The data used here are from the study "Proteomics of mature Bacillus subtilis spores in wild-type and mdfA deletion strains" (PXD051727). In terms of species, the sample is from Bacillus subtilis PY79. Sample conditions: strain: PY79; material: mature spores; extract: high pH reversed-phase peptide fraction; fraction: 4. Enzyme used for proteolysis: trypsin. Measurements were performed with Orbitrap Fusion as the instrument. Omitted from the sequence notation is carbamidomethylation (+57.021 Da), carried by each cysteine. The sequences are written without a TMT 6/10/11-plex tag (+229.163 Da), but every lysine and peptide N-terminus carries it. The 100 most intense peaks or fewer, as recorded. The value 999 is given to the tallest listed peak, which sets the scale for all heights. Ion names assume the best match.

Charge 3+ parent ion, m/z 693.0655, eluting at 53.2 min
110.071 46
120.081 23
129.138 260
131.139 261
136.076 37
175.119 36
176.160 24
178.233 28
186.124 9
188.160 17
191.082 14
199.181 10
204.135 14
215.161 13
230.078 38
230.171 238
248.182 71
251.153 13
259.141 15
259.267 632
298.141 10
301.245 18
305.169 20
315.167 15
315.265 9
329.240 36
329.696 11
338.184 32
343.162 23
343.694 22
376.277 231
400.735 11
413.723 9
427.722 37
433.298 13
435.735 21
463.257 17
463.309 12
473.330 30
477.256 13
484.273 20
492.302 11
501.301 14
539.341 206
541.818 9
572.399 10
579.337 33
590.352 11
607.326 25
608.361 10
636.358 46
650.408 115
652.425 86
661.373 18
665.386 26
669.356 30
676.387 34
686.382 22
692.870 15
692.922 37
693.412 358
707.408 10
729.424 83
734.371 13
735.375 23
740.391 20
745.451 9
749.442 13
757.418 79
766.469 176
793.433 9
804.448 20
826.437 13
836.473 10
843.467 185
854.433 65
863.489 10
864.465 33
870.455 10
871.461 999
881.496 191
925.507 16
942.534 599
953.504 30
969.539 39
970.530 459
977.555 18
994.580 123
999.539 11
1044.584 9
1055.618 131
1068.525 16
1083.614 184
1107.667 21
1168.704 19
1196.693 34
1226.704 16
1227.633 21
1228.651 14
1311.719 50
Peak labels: y1 = 376.28 | y2 = 539.34 | y3 = 652.43 | y4 = 766.47 | y5 = 881.50 | y6 = 994.58 | y7 = 1107.67 | b2 = 501.30 | b2++ = 251.15 | b4 = 686.38 | b4++ = 343.69 | b5 = 757.42 | b6 = 871.46 | b7 = 970.53 | b8 = 1083.61 | b9 = 1196.69 | b10 = 1311.72 | y4-NH3 = 749.44 | y5-NH3 = 864.47 | y6-NH3 = 977.56 | b2-NH3 = 484.27 | b4-NH3 = 669.36 | b5-NH3 = 740.39 | b6-NH3 = 854.43 | b6-NH3++ = 427.72 | b7-NH3 = 953.50 | b7-NH3++ = 477.26 | a5 = 729.42 | a6 = 843.47 | a7 = 942.53 | a8 = 1055.62 | a9 = 1168.70 | int N[Deamidated]N = 230.08 | int LN[Deamidated]N = 343.16 | Imm-Y = 136.08 | cleaved tag = 230.17 | tag reporter = 129.14 | tag reporter = 131.14
Proposed peptide: RDANANVILN[Deamidated]NLYK
ID confidence: near certain
Modifications: deamidation on N10
Chemical formula: C86[13C]8H155N23[15N]2O27
Monoisotopic mass: 2076.1733 Da
Mass error: +0.6 ppm
Explained intensity: 69%
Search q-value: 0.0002
Protein: DNA gyrase subunit A (gyrA, P05653)
Location: 309-322
Organism: Bacillus subtilis